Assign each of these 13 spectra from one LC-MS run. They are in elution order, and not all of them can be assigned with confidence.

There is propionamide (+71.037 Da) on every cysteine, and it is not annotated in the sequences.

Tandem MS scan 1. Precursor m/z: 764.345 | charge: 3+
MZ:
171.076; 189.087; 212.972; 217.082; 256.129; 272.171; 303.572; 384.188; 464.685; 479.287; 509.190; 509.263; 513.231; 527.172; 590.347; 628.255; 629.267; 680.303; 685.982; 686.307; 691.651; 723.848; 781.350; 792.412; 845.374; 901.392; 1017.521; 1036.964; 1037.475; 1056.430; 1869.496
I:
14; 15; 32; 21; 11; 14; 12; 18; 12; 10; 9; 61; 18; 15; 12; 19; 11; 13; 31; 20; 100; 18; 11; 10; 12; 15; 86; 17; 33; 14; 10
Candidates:
1. TDPGTQEN[Deamidated]GNEQPQSDKESVK with an M+2 precursor, probability 50%
2. TDPGTQENGN[Deamidated]EQPQSDKESVK with an M+2 precursor, probability 30%
3. TDPGTQENGNEQ[Deamidated]PQSDKESVK with an M+2 precursor, probability 10%
Protein match: Endomucin (EMCN, Q0VCS5)
Precursor neutral mass: 2290.013 Da (M+2 peak)
Peak assignments under the best match:
y5: 590.347
y7: 792.412
y9: 1017.521
y9++: 509.263
y15++: 845.374
y19++: 1036.964
y19+++: 691.651
b2: 217.082
a2: 189.087
int. PGT: 256.129
int. PGTQ: 384.188
int. PGTQE: 513.231
int. PGTQEN[Deamidated]: 628.255

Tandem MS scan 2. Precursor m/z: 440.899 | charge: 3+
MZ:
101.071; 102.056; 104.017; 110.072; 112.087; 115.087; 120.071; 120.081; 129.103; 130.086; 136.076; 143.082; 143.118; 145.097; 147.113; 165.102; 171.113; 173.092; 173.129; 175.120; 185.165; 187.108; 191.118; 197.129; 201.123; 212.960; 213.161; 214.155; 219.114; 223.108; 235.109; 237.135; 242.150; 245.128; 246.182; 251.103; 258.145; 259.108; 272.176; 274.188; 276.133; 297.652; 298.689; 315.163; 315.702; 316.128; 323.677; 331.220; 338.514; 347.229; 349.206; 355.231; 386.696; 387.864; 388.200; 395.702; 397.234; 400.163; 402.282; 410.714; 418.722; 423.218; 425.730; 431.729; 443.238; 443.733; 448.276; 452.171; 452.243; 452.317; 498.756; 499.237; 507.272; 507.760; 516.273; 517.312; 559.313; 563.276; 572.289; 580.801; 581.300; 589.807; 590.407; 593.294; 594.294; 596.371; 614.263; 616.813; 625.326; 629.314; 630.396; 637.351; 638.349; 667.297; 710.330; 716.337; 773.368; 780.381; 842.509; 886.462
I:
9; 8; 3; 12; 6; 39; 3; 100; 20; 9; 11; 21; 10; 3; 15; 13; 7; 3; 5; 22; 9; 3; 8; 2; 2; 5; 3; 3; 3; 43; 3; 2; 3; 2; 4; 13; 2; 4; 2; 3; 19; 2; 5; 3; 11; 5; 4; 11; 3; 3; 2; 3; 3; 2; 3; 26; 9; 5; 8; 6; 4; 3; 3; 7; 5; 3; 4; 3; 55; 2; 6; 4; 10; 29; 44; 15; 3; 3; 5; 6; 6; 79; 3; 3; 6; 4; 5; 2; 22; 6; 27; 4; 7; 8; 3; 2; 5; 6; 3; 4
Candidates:
1. AAFQLGSPW[Dioxidation]RR, probability 85%
Cleavages seen: 8 of 10
Protein match: Aldehyde dehydrogenase, mitochondrial (ALDH2, P20000)
Precursor neutral mass: 1319.675 Da
Peak assignments:
y1: 175.120
y2: 331.220
y4++: 323.677
y6++: 395.702
y7++: 452.243
y8++: 516.273
y9++: 589.807
y10++: 625.326
b2: 143.082
y4-NH3: 629.314
y4-NH3++: 315.163
y6-NH3: 773.368
y6-H2O++: 386.696
y7-NH3: 886.462
y7-H2O++: 443.238
y7-NH3++: 443.733
y8-H2O++: 507.272
y8-NH3++: 507.760
y9-H2O++: 580.801
y10-NH3++: 616.813
a2: 115.087
int. LG-CO: 143.118
int. LG: 171.113
int. AF-CO: 191.118
int. QL-CO: 214.155
int. AF: 219.114
int. QL: 242.150
int. LGS: 258.145
int. FQ: 276.133
int. PW[Dioxidation]: 316.128
immonium Q: 101.071
immonium R-NH3: 112.087
immonium F: 120.081
y9-H2O++ isotope: 581.300

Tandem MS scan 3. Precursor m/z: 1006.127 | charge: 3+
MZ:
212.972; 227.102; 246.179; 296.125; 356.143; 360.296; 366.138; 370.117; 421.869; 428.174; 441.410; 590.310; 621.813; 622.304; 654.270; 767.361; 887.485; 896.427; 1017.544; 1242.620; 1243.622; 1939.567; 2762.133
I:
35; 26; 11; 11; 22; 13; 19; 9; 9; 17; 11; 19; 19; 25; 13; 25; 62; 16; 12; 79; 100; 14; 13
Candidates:
1. SPENPELQM[Oxidation]QQESQEPEEPSLGGTEVK with an M+3 precursor, probability 85%
Cleavages seen: 7 of 26
Protein match: Actin filament-associated protein 1-like 2 (AFAP1L2, Q17R10)
Precursor neutral mass: 3015.359 Da (M+3 peak)
Peak assignments:
y2: 246.179
y6: 590.310
y9: 887.485
y12: 1242.620
y12++: 621.813
b4: 428.174
b6: 654.270
b7: 767.361
b3-H2O: 296.125
int. PE: 227.102
int. EPE: 356.143
y12 isotope: 1243.622

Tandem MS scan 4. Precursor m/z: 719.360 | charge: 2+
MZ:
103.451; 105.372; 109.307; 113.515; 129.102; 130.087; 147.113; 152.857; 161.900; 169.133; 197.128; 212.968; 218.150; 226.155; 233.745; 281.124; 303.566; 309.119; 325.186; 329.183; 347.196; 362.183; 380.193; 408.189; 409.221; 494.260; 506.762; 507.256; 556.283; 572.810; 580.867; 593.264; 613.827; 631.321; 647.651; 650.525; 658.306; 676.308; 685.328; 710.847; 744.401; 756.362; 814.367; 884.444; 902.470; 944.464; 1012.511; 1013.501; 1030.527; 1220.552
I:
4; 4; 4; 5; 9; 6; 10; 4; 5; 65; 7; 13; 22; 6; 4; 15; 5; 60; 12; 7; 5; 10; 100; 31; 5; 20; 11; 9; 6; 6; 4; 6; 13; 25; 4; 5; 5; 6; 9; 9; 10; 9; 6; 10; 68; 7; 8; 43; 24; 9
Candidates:
1. GD[Dehydrated]GPVQGTIHFEAK, probability 85%
Cleavages seen: 11 of 13
Precursor neutral mass: 1436.705 Da
Peak assignments:
y1: 147.113
y2: 218.150
y3: 347.196
y4: 494.260
y5: 631.321
y6: 744.401
y8: 902.470
y9: 1030.527
y11++: 613.827
b4: 309.119
b5: 408.189
b7: 593.264
b10: 944.464
b12: 1220.552
y1-H2O: 129.102
y1-NH3: 130.087
y3-H2O: 329.183
y9-H2O: 1012.511
y9-NH3: 1013.501
y9-H2O++: 506.762
y9-NH3++: 507.256
b8-H2O: 676.308
a4: 281.124
a5: 380.193
prec-NH3++: 710.847
int. PV-CO: 169.133
int. PV: 197.128
int. PVQ: 325.186
int. GTIH: 409.221

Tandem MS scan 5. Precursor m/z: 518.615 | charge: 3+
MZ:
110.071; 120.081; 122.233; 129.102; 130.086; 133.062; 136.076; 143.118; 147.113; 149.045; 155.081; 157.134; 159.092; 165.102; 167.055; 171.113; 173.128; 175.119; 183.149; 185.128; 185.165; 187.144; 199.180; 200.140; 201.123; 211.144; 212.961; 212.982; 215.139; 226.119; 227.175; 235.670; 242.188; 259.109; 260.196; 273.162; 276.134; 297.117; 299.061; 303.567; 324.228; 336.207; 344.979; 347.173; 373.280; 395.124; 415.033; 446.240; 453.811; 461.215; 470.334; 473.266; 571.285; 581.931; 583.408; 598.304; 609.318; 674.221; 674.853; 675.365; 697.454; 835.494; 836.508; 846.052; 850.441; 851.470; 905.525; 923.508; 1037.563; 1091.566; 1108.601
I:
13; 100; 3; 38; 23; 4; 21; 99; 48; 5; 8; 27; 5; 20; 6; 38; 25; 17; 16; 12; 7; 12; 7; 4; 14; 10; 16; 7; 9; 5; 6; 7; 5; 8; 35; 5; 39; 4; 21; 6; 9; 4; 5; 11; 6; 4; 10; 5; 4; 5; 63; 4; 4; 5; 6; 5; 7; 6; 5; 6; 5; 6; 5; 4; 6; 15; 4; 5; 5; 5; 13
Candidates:
1. AVFQAN[Ammonia-loss]QDNLPILK, probability 55%
2. AVFQANQ[Ammonia-loss]DNLPILK, probability 15%
3. AVFQANQDN[Ammonia-loss]LPILK, probability 5%
The fragments leave the site open.
Precursor neutral mass: 1552.823 Da
Peak assignments under the best match:
y1: 147.113
y2: 260.196
y3: 373.280
y3++: 187.144
y4: 470.334
y4++: 235.670
y6: 697.454
y9: 1037.563
y10: 1108.601
b2: 171.113
b4: 446.240
y1-H2O: 129.102
y1-NH3: 130.086
y2-H2O: 242.188
y8-NH3: 923.508
y10-NH3: 1091.566
a2: 143.118
int. LP-CO: 183.149
int. IL-CO: 199.180
int. LP: 211.144
int. IL: 227.175
int. FQ: 276.134
int. QAN[Ammonia-loss]: 297.117
int. LPI: 324.228
int. FQA: 347.173
immonium F: 120.081

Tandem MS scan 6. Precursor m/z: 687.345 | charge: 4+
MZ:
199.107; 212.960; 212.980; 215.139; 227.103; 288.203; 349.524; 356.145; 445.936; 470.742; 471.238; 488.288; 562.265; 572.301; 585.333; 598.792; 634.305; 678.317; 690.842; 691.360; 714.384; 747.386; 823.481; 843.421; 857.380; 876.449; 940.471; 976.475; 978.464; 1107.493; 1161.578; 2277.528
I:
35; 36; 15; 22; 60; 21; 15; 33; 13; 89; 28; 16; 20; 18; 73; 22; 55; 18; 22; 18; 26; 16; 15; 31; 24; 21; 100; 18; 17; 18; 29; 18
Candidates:
1. APSSPNSHVVYQLLSPEPEEPAELR, probability 90%
Cleavages seen: 10 of 24
Protein match: Cadherin-16 (CDH16, Q5E9G7)
Precursor neutral mass: 2745.351 Da
Specificity: one end was not made by the enzyme
Peak assignments:
y2: 288.203
y4: 488.288
y5: 585.333
y6: 714.384
y7: 843.421
y8: 940.471
y8++: 470.742
b10: 976.475
b12++: 634.305
b13++: 690.842
b14++: 747.386
int. PE-CO: 199.107
int. PE: 227.103
int. EPE: 356.145

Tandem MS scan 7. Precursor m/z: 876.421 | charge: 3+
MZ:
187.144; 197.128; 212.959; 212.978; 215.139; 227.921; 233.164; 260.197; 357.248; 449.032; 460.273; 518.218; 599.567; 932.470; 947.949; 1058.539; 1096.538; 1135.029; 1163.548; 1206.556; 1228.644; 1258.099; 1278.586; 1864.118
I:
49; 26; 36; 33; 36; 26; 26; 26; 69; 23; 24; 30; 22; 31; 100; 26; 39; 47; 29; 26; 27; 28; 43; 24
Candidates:
1. ITSGPFEPDLYKSEMEVQDAELK with an M+1 precursor, probability 45%
Precursor neutral mass: 2626.241 Da (M+1 peak)
Peak assignments:
y2: 260.197
y4: 460.273
y11: 1278.586
y16++: 947.949
y21++: 1206.556
b2: 215.139
b2-H2O: 197.128
a2: 187.144

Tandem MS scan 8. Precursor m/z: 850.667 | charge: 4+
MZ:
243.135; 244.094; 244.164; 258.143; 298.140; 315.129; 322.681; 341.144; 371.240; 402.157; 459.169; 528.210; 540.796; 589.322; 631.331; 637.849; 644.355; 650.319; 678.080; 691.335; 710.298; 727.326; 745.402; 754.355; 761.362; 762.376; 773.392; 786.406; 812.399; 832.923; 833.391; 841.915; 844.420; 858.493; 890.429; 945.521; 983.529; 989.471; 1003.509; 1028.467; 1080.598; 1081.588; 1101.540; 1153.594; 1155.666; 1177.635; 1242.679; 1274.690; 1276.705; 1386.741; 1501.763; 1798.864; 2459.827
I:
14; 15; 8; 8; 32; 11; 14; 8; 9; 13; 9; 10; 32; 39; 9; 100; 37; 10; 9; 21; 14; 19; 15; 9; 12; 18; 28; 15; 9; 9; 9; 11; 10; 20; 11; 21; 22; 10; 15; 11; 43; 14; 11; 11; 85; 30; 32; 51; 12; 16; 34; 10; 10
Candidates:
1. SAENPEVTAQQEVDTDLPEAPPPPLEPAVMAR with an M+1 precursor, probability 85%
Cleavages seen: 9 of 31
Protein match: Cell cycle and apoptosis regulator 2 (CCAR2, A0AAA9T525)
Precursor neutral mass: 3398.639 Da (M+1 peak)
Peak assignments:
y6: 644.355
y6++: 322.681
y7: 773.392
y9: 983.529
y10: 1080.598
y10++: 540.796
y11: 1177.635
y11++: 589.322
y12: 1274.690
y12++: 637.849
y15++: 786.406
b4: 402.157
b7: 727.326
b7-NH3: 710.298
int. LE: 243.135
int. EN: 244.094
int. PEA: 298.140
int. AEN: 315.129
int. ENP: 341.144

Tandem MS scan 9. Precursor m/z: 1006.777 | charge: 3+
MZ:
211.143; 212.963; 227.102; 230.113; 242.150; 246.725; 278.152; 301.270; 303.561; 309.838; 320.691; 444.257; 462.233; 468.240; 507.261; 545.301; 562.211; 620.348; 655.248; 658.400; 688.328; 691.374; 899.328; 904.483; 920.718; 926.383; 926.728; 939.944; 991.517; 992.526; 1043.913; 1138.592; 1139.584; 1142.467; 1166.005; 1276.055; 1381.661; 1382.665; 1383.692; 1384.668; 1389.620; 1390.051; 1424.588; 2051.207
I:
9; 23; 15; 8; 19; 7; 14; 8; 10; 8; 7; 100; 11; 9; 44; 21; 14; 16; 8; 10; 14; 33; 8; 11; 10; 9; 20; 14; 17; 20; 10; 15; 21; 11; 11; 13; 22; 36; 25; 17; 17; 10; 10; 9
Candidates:
1. VAAPEGYDCYFDNVGGEFSNVAITQMK + a sodium ion in place of a proton (+21.982 Da) (site open), probability 90%
Protein match: Prostaglandin reductase 1 (PTGR1, F1N2W0)
Precursor neutral mass: 3017.309 Da
Peak assignments:
y2: 278.152
y4: 507.261
y5: 620.348
y6: 691.374
y8: 904.483
y9: 991.517
y10: 1138.592
y13: 1381.661
y17++: 939.944
y20++: 1166.005
y22++: 1276.055
y25++: 1424.588
b3: 242.150
b5: 468.240
b7: 688.328
int. PEGYD: 562.211
y9 isotope: 992.526
y13 isotope: 1382.665

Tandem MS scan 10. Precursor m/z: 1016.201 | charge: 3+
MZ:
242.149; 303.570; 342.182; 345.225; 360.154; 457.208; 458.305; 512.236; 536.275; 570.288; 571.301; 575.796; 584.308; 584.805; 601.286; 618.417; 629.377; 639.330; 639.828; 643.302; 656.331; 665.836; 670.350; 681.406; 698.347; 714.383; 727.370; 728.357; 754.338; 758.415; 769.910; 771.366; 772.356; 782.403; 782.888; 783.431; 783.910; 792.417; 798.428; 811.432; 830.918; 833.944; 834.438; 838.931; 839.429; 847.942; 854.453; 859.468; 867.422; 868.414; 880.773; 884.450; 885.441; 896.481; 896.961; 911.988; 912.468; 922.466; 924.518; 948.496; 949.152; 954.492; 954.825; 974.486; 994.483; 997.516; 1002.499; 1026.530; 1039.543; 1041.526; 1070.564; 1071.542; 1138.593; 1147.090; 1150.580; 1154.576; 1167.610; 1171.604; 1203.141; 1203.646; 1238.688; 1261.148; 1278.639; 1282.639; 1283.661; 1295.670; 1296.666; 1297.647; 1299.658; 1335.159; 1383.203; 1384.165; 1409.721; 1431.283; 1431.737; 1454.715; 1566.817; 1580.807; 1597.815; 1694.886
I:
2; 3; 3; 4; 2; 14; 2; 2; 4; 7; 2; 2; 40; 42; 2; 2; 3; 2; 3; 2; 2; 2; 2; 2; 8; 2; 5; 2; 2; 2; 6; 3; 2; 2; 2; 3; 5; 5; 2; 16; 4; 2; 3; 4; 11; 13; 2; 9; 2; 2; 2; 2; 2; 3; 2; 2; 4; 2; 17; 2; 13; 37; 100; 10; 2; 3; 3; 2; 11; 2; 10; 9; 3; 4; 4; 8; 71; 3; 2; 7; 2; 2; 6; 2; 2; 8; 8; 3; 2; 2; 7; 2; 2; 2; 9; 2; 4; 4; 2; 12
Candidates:
1. AIPPFDIQIIDDKGN[Deamidated]IQPPNTEGNIGIR, probability 70%
2. AIPPFDIQIIDDKGNIQ[Deamidated]PPNTEGNIGIR, probability 25%
The fragments leave the site open.
Protein match: Acyl-coenzyme A synthetase ACSM1, mitochondrial (ACSM1, Q9BEA2)
Precursor neutral mass: 3045.581 Da
Peak assignments under the best match:
y3: 345.225
y4: 458.305
y6: 629.377
y7: 758.415
y8: 859.468
y10: 1070.564
y11: 1167.610
y11++: 584.308
y12: 1295.670
y15: 1580.807
y17++: 912.468
y19++: 1026.530
y21++: 1147.090
y22++: 1203.646
y23++: 1261.148
y25++: 1383.203
y26++: 1431.737
y26+++: 954.825
y11-NH3: 1150.580
y11-NH3++: 575.796
y12-NH3: 1278.639
y12-H2O++: 639.330
y12-NH3++: 639.828
y15-NH3++: 782.403
y21-NH3++: 1138.593
int. PPF: 342.182
int. PFD: 360.154
int. PPFD: 457.208
int. PPFDIQ: 698.347
int. PFDIQI: 714.383
y11++ isotope: 584.805
y12 isotope: 1296.666

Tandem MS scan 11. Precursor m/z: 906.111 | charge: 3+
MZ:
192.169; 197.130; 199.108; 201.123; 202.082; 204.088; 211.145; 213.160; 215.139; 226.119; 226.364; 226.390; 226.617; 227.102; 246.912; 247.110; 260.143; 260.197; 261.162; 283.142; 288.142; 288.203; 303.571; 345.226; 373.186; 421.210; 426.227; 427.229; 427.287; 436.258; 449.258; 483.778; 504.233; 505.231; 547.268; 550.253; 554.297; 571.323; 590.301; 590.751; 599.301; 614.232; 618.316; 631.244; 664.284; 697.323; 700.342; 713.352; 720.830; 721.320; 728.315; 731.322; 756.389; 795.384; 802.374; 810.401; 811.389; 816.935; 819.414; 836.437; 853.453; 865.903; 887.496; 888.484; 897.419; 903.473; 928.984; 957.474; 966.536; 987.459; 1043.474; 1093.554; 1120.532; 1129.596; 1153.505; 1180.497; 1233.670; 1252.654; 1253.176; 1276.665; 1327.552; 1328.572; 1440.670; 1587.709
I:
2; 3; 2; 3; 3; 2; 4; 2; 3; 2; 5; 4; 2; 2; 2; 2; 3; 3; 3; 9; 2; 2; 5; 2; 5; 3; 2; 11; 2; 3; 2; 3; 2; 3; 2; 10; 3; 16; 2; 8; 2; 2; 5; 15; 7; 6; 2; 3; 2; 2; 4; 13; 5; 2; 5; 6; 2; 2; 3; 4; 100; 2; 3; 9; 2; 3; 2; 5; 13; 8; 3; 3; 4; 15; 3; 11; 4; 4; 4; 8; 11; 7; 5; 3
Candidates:
1. CLGN[Deamidated]GNPPPEEFLFYLPGQPEGIR, probability 80%
2. CLGNGN[Deamidated]PPPEEFLFYLPGQPEGIR, probability 15%
The fragments leave the site open.
Protein match: CD166 antigen (ALCAM, Q9BH13)
Precursor neutral mass: 2715.311 Da
Peak assignments under the best match:
y2: 288.203
y3: 345.226
y5: 571.323
y7: 756.389
y8: 853.453
y8++: 427.229
y9: 966.536
y9++: 483.778
y10: 1129.596
y11: 1276.665
y22+++: 810.401
b2: 288.142
b6: 631.244
b7: 728.315
b11: 1180.497
b12: 1327.552
b13: 1440.670
b14: 1587.709
y5-NH3: 554.297
y8-NH3: 836.437
b6-NH3: 614.232
a2: 260.143
int. PE-CO: 199.108
int. LP: 211.145
int. QP: 226.119
int. PE: 227.102
int. FL: 261.162
int. PGQ: 283.142
int. PPPE: 421.210
int. PPPEE: 550.253
int. PPPEEF: 697.323
int. PPEEFL: 713.352

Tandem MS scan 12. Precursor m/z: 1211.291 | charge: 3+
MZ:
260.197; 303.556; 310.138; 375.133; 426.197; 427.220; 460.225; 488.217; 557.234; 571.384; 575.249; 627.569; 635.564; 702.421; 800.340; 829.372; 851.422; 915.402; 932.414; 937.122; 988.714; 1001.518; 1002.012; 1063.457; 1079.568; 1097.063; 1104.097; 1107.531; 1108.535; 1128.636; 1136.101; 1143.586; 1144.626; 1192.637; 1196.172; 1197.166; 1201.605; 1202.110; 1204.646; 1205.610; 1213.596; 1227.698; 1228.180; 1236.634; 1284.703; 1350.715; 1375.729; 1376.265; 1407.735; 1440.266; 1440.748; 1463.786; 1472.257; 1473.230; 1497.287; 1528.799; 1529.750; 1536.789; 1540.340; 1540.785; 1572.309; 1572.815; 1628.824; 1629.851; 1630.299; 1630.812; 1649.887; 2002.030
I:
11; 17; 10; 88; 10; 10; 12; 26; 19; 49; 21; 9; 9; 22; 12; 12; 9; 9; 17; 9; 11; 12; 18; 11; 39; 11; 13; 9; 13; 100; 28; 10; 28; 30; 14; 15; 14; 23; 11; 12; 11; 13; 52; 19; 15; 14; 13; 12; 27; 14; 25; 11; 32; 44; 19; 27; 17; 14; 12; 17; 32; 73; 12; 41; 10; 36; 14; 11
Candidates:
1. MDQLSLEDMLAILRPSLTNM[Oxidation]DVPTEVMPTIIK with an M+1 precursor, probability 95%
Cleavages seen: 17 of 31
Protein match: Carboxylic ester hydrolase (CES3, F1MI11)
Precursor neutral mass: 3630.851 Da (M+1 peak)
Peak assignments:
y2: 260.197
y5: 571.384
y6: 702.421
y10: 1128.636
y11: 1227.698
y18: 2002.030
y18++: 1001.518
y19++: 1079.568
y20++: 1136.101
y21++: 1192.637
y22++: 1228.180
y23++: 1284.703
y25++: 1407.735
y26++: 1472.257
y27++: 1528.799
y28++: 1572.309
b3: 375.133
b4: 488.217
b5: 575.249
b8: 932.414
b9: 1063.457
b14: 1629.851
y22-CH4SO++: 1196.172
y26-CH4SO++: 1440.266
b5-H2O: 557.234
b7-NH3: 800.340
a4: 460.225
int. VPTE: 427.220
y18++ isotope: 1002.012
y28++ isotope: 1572.815

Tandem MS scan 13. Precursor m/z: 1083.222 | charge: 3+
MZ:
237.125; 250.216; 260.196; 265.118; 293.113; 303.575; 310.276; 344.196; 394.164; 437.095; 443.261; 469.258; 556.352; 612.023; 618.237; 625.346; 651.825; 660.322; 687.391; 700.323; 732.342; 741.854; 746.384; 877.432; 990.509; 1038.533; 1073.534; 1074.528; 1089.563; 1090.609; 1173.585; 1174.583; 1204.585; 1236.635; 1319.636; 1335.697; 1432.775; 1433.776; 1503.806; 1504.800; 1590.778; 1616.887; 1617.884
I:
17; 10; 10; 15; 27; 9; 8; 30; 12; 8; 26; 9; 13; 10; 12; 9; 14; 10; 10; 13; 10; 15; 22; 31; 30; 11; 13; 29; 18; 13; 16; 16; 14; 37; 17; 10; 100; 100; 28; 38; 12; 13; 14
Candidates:
1. IVTESLNTSQYTYEIAPVFVLMEEEVLK with an M+2 precursor, probability 80%
2. IVTESLN[Deamidated]TSQYTYEIAPVFVLMEEEVLK with an M+1 precursor, probability 10%
The extra dalton could be deamidation or an isotope peak.
Protein match: Cysteine sulfinic acid decarboxylase (CSAD, A0AAA9T8U5)
Precursor neutral mass: 3246.644 Da (M+2 peak)
Peak assignments under the best match:
y2: 260.196
y6: 746.384
y7: 877.432
y8: 990.509
y9: 1089.563
y11: 1335.697
y12: 1432.775
y13: 1503.806
y14: 1616.887
b10: 1073.534
b11: 1236.635
b6-H2O: 625.346
b12-H2O: 1319.636
int. PVF: 344.196
int. PVFV: 443.261
int. PVFVLM: 687.391
b10 isotope: 1074.528
y12 isotope: 1433.776
y13 isotope: 1504.800
y14 isotope: 1617.884

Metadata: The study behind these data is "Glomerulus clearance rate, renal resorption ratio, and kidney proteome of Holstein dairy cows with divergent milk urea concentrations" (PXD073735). Species sampled: Bos taurus. Sample details: strain: German Holstein; material: kidney cortex and medulla; medium: total mixed ration, 15% crude protein. The enzyme used for digestion was trypsin. Mass spectrometer: Q Exactive HF.